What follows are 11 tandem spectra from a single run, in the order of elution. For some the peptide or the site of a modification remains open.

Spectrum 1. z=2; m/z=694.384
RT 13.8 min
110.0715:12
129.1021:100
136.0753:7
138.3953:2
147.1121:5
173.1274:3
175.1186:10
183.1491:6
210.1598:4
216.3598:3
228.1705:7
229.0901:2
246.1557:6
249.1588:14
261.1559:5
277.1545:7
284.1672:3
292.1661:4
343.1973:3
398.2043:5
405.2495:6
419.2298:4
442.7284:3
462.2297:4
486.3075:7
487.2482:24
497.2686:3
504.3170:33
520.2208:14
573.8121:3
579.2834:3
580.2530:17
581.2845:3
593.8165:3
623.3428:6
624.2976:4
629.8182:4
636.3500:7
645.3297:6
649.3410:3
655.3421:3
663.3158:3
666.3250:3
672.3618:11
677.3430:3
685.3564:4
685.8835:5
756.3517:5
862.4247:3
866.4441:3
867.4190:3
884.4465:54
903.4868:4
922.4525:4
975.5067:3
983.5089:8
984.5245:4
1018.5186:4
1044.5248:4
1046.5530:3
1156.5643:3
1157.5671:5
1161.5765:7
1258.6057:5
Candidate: LYKVPDGKPENK, probability 99%
PTMs: none; Molecular formula: C63H102N16O19; Bond coverage: 7 of 11; Residues the ladder does not order: L1-Y2, P5-D6, G7-K8, P9-E10
Assignments: 129.10 y1-H2O; 136.08 Y immonium; 147.11 y1; 249.16 a2; 261.16 y2; 277.15 b2; 398.20 internal PDGK; 405.25 b3; 442.73 y8²⁺; 486.31 b4-H2O; 487.25 y4; 504.32 b4; 624.30 internal PDGKPE; 655.34 y6-NH3; 672.36 y6; 866.44 y8-H2O; 867.42 y8-NH3; 884.45 y8; 983.51 y9

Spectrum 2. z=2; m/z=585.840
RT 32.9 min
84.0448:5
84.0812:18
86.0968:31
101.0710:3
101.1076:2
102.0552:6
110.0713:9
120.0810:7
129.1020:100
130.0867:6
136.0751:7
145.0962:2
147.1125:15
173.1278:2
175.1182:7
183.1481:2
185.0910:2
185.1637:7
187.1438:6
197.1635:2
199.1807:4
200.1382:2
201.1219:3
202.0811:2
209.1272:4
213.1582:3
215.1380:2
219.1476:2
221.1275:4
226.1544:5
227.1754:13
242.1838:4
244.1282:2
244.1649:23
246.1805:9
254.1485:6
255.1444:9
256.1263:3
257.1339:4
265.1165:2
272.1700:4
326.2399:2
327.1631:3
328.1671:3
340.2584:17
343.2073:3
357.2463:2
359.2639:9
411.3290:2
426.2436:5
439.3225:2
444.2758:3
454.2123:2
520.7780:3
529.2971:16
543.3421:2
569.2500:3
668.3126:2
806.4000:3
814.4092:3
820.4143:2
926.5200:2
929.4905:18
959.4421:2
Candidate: IKGDVDVSLPK, probability 99%
PTMs: none; Molecular formula: C52H91N13O17; Bond coverage: 7 of 10; Residues the ladder does not order: G3-D6
Assignments: 84.08 K-NH3 immonium; 86.10 L/I immonium; 101.11 K immonium; 129.10 y1-H2O; 130.09 y1-NH3; 147.11 y1; 226.15 y2-H2O; 242.18 b2; 244.16 y2; 357.25 y3; 444.28 y4; 520.78 y10-NH3²⁺; 529.30 y10²⁺; 543.34 y5; 814.41 b8; 929.49 y9

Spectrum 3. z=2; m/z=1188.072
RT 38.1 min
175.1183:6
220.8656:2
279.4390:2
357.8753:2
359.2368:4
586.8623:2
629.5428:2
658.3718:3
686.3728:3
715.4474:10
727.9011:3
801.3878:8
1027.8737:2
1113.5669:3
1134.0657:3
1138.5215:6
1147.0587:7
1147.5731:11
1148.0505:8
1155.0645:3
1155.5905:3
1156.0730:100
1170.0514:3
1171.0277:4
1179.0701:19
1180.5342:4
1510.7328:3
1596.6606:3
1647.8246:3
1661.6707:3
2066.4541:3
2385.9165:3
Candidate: LGLMRDDTM[+15.9949]HETEDVKEAIR, probability 90%
PTMs: oxidation on M9; Molecular formula: C97H163N29O36S2; Bond coverage: 5 of 19; Residues the ladder does not order: L1-D6, T8-D14, V15-E17, A18-I19
Assignments: 175.12 y1; 359.24 y3; 658.37 a6; 686.37 b6; 715.45 y6; 801.39 b7; 1156.07 p-CH4SO²⁺; 1179.07 p-H2O²⁺

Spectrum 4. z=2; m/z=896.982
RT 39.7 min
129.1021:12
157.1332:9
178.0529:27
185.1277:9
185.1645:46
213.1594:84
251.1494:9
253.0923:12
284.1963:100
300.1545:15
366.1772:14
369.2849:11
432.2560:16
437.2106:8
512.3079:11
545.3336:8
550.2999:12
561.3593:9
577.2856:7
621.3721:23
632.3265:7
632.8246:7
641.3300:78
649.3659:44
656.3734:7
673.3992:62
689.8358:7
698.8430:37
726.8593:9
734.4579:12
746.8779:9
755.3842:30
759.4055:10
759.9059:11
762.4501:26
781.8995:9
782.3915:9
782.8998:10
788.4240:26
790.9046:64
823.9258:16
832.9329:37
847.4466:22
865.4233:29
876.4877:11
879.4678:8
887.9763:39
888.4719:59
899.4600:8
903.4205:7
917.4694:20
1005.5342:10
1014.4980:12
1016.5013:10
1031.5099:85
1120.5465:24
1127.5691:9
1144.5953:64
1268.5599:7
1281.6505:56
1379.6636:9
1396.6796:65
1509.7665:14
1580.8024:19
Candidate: VLAIDHLNEDQLREK, probability 99%
PTMs: none; Molecular formula: C77H129N23O26; Bond coverage: 13 of 14; Residues the ladder does not order: Q11-L12
Assignments: 129.10 y1-H2O; 157.13 internal LA-CO; 185.13 internal LA; 185.16 a2; 213.16 b2; 251.15 internal HL; 253.09 internal DH; 284.20 b3; 300.15 internal AID; 366.18 internal IDH; 432.26 y3; 437.21 internal AIDH; 512.31 b5; 621.37 a6; 632.33 y10-H2O²⁺; 632.82 y10-H2O²⁺+i; 641.33 y10²⁺; 649.37 b6; 656.37 y5-NH3; 673.40 y5; 689.84 y11-H2O²⁺; 698.84 y11²⁺; 734.46 a7; 746.88 y12-NH3²⁺; 755.38 y12²⁺; 759.41 b13²⁺; 759.91 b13²⁺+i; 762.45 b7; 781.90 y13-H2O²⁺; 782.39 y13-NH3²⁺; 782.90 y13-NH3²⁺+i; 788.42 y6; 790.90 y13²⁺; 823.93 b14²⁺; 847.45 y14²⁺; 876.49 b8; 887.98 p-H2O²⁺; 888.47 p-NH3²⁺; 899.46 y7-H2O; 917.47 y7; 1005.53 b9; 1031.51 y8; 1127.57 y9-NH3; 1144.60 y9; 1281.65 y10; 1379.66 y11-NH3; 1396.68 y11; 1509.77 y12; 1580.80 y13

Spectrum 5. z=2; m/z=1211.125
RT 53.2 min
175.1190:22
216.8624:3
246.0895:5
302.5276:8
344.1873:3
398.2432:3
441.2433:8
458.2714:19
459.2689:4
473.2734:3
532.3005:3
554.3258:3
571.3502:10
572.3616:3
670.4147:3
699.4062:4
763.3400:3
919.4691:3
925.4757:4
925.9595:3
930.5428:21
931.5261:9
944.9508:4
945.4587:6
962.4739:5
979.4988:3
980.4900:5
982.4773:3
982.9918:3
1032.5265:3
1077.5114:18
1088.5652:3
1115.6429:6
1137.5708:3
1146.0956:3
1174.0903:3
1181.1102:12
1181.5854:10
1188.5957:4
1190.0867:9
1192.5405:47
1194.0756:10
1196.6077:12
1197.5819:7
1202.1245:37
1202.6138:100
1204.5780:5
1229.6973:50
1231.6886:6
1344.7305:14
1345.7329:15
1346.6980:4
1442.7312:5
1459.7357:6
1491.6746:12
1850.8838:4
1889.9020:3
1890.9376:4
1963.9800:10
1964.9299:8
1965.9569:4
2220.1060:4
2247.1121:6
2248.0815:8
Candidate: MNLGVGAYRDDNGKPYVLPSVR, probability 99%
PTMs: none; Molecular formula: C106H169N31O32S; Bond coverage: 11 of 21; Residues the ladder does not order: M1-N2, L3-G6, A7-R9, G13-K14, P15-Y16, P19-V21
Assignments: 175.12 y1; 246.09 b2; 344.19 y3-NH3; 441.24 y4-NH3; 458.27 y4; 473.27 internal PYVL; 554.33 y5-NH3; 571.35 y5; 670.41 y6; 925.48 y16²⁺; 925.96 b17²⁺; 930.54 y8; 945.46 b9-NH3; 962.47 b9; 982.48 b18²⁺; 1077.51 b10; 1088.57 y20²⁺; 1115.64 y10; 1192.54 b11; 1202.12 p-H2O²⁺; 1202.61 p-NH3²⁺; 1229.70 y11; 1344.73 y12; 1345.73 y12+i; 1442.73 y13-NH3; 1459.74 y13; 1491.67 b14; 1850.88 b17; 1963.98 b18; 2247.11 b21

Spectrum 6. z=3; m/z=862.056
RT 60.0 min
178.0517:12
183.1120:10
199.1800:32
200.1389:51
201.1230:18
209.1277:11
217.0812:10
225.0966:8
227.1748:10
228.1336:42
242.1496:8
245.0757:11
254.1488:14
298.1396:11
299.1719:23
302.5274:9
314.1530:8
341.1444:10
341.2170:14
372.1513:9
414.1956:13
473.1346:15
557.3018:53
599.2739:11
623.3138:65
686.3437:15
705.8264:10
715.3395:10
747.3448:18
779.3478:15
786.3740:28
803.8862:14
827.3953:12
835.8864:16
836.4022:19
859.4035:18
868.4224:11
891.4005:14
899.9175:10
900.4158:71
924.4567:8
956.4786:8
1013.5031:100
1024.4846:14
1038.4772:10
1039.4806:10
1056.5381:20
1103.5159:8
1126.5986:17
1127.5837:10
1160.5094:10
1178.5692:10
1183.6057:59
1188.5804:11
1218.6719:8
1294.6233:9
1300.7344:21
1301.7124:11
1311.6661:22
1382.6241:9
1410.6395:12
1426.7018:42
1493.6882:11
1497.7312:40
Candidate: VTDEC[+125.0477]IQIM[+15.9949]GGMGFM[+15.9949]KEPGVER, probability 45%; else VTDEC[+125.0477]IQIM[+15.9949]GGM[+15.9949]GFMKEPGVER, probability 40%
Assignments, assuming the first: 183.11 b2-H2O; 201.12 b2; 298.14 b3-H2O; 557.30 y5; 686.34 y6; 705.83 y13²⁺; 747.34 y14-CH4SO²⁺; 779.35 y14²⁺; 803.89 y15-CH4SO²⁺; 835.89 y15²⁺; 891.40 y16-NH3²⁺; 899.92 y16²⁺; 1410.64 y13; 1493.69 y14-CH4SO
Another precursor seems to contribute: NLADQGIINYPYSTR/2 at m/z 862.94, with 228.13 b2; 299.17 b3; 414.20 b4; 599.27 b6; 623.31 y5; 786.37 y6; 900.42 y7; 1013.50 y8; 1183.61 y10; 1311.67 y11; 1426.70 y12; 1497.73 y13

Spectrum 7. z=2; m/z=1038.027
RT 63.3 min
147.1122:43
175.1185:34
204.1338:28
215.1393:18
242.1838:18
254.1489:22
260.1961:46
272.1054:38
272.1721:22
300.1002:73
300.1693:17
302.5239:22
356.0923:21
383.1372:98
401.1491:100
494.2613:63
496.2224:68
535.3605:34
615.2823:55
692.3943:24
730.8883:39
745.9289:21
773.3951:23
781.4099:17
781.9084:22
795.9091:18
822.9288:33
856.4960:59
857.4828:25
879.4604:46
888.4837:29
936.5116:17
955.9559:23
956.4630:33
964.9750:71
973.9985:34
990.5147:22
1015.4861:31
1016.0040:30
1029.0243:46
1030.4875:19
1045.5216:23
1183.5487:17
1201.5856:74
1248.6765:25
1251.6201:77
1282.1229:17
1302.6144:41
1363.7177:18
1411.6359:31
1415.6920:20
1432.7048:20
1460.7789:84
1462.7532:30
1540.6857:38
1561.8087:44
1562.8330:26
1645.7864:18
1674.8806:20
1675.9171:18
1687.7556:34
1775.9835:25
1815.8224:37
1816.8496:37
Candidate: C[+125.0477]ATITPDEARVEEFKLK, probability 99%
PTMs: N-ethylmaleimide on C1; Molecular formula: C91H147N23O30S; Bond coverage: 12 of 16; Residues the ladder does not order: C1-A2, E8-R10, V11-E12
Assignments: 147.11 y1; 215.14 internal TI; 242.18 y2-H2O; 260.20 y2; 272.11 a2; 300.10 b2; 383.14 b3-H2O; 401.15 b3; 496.22 b4-H2O; 535.36 y4; 615.28 b5; 730.89 y12²⁺; 781.41 y13²⁺; 781.91 y13²⁺+i; 879.46 y15-H2O²⁺; 888.48 y15²⁺; 955.96 b16-H2O²⁺; 956.46 b16-NH3²⁺; 964.98 b16²⁺; 1029.02 p-H2O²⁺; 1183.55 b10; 1248.68 y10; 1363.72 y11; 1411.64 b12; 1460.78 y12; 1540.69 b13; 1561.81 y13; 1674.88 y14; 1687.76 b14; 1775.98 y15; 1815.82 b15

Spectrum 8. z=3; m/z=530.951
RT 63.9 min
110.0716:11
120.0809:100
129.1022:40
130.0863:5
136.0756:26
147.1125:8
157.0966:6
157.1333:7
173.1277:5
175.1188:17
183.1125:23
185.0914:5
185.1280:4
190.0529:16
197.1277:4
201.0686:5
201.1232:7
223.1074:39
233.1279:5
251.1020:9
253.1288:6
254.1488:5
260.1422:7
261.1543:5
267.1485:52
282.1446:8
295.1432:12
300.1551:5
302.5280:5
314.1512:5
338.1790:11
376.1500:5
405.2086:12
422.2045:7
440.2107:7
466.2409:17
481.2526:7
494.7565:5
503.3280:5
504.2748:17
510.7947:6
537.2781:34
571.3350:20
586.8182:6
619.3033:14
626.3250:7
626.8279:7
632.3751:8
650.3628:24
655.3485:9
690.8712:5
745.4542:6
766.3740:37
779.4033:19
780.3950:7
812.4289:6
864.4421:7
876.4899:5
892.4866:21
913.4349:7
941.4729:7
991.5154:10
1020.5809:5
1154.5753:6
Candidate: [-17.0265]-QVAGTMKLELAQYR, probability 99%
PTMs: cyclisation to pyroglutamate on the N-terminus; Molecular formula: C70H115N19O21S; Bond coverage: 11 of 13; Residues the ladder does not order: Q1-V2, G4-T5
Assignments: 136.08 Y immonium; 175.12 y1; 183.11 a2; 254.15 a3; 282.14 b3; 338.18 y2; 422.20 b5-H2O; 440.21 b5; 466.24 y3; 510.79 y8²⁺; 537.28 y4; 650.36 y5; 655.35 y11²⁺; 690.87 y12²⁺; 779.40 y6; 812.43 b8; 892.49 y7; 941.47 b9; 1020.58 y8
Another precursor seems to contribute: SYSPYDMLESIRK/3 at m/z 530.26, with 147.11 y1; 251.10 b2; 503.33 y4; 632.38 y5; 745.45 y6; 876.49 y7; 991.52 y8

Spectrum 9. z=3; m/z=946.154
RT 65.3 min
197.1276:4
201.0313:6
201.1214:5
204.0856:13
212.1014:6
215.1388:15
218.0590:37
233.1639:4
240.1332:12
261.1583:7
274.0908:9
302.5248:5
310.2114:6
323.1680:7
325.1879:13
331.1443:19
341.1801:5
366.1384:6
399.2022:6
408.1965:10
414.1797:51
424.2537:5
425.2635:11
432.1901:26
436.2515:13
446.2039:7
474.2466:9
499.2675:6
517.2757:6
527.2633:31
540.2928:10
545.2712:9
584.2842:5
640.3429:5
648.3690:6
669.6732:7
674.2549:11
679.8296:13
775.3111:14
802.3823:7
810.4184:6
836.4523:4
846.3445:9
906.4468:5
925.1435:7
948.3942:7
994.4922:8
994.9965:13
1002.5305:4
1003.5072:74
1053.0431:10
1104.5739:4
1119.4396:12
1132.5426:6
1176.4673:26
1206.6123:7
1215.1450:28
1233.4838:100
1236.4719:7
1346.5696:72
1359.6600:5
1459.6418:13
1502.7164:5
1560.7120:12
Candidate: LFM[+15.9949]PNLVPPKIPDGERVDFDDIHR, probability 90%
PTMs: oxidation on M3; Molecular formula: C128H198N34O37S; Bond coverage: 9 of 23; Residues the ladder does not order: L1-F2, P4-L6, K10-D13, G14-D18, F19-D20, I22-R24
Assignments: 233.16 a2; 261.16 b2; 310.21 internal LVP; 325.19 internal PNL; 408.20 b3; 424.25 internal PNLV; 425.26 y3; 540.29 y4; 648.37 internal PPKIPD; 679.83 y11²⁺; 802.38 y6; 906.45 y15²⁺; 994.49 y17-H2O²⁺; 995.00 y17-NH3²⁺; 1003.51 y17²⁺; 1053.04 y18²⁺; 1206.61 b21²⁺; 1215.15 y21²⁺

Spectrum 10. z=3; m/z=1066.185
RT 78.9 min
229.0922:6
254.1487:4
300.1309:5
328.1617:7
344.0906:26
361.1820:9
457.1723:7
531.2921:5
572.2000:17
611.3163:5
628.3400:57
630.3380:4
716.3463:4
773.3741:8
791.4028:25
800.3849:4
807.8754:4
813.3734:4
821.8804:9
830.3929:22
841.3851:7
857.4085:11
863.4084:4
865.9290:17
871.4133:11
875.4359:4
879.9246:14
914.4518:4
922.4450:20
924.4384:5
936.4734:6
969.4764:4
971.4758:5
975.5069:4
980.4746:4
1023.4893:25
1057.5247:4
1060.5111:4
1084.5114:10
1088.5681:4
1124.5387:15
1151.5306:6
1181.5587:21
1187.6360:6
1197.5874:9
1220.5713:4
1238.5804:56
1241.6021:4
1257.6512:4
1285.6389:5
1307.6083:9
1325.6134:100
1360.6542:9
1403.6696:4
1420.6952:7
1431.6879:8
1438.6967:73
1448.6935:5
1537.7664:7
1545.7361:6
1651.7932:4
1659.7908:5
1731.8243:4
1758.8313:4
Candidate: C[+125.0477]DIDIRKDLYANNVLSGGTTMYPGIADR, probability 99%
PTMs: N-ethylmaleimide on C1; Molecular formula: C137H218N38O46S2; Bond coverage: 22 of 27; Residues the ladder does not order: C1-D2, I5-R6, G24-I25, A26-R28
Assignments: 229.09 internal NN; 300.13 internal ANN; 328.16 internal NNV; 344.09 b2; 361.18 y3; 457.17 b3; 531.29 y5; 572.20 b4; 611.32 y6-NH3; 628.34 y6; 716.35 b11²⁺; 773.37 b12²⁺; 791.40 y7; 821.88 b13-NH3²⁺; 830.39 b13²⁺; 841.39 b6; 871.41 b14-NH3²⁺; 879.92 b14²⁺; 922.45 y8; 936.47 b15²⁺; 969.48 b7; 971.48 b16-NH3²⁺; 1023.49 y9; 1060.51 p-NH3³⁺; 1084.51 b8; 1124.54 y10; 1181.56 y11; 1197.59 b9; 1220.57 y12-H2O; 1238.58 y12; 1307.61 y13-H2O; 1325.61 y13; 1360.65 b10; 1420.70 y14-H2O; 1431.69 b11; 1438.70 y14; 1537.77 y15; 1545.74 b12; 1651.79 y16; 1659.79 b13; 1758.83 b14

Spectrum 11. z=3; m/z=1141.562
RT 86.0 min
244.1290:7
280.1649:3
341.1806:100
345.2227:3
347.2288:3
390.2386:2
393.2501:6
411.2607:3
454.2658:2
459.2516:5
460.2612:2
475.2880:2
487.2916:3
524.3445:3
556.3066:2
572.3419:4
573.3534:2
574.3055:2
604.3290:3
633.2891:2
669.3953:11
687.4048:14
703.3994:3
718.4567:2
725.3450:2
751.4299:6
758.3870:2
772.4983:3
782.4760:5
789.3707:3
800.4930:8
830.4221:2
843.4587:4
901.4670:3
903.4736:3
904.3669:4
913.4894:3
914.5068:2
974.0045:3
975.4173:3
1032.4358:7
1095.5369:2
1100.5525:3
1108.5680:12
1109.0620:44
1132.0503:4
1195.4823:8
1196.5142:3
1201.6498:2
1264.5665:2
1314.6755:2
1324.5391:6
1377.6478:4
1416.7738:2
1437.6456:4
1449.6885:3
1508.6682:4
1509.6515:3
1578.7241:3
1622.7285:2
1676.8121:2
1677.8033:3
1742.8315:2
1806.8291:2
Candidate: ILGAHILGPGAGEMVNEAALALEYGASC[+125.0477]EDVAR, probability 90%
PTMs: N-ethylmaleimide on C28; Molecular formula: C148H236N40O49S2; Bond coverage: 12 of 32; Residues the ladder does not order: I1-L7, G8-V15, N16-E17, S27-D30, V31-R33
Assignments: 345.22 y3; 718.46 b7; 830.42 b17²⁺; 901.47 b19²⁺; 904.37 y7; 975.42 y8; 1032.44 y9; 1195.48 y10; 1324.54 y11; 1416.77 b15; 1437.65 y12; 1508.67 y13

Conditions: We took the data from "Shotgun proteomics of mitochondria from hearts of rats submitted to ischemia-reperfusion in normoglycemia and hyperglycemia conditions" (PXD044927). The sample under study is from Rattus norvegicus. Mitochondria isolated from perfused hearts; proteins briefly run into SDS-PAGE, single band excised, trypsin digested; label-free LC-MS/MS on Q Exactive HF. Sample conditions: material: cardiac mitochondria; treatment: ex vivo ischemia-reperfusion; medium: hyperglycemic Krebs-Henseleit buffer. Protease: trypsin. Instrument used: Q Exactive HF.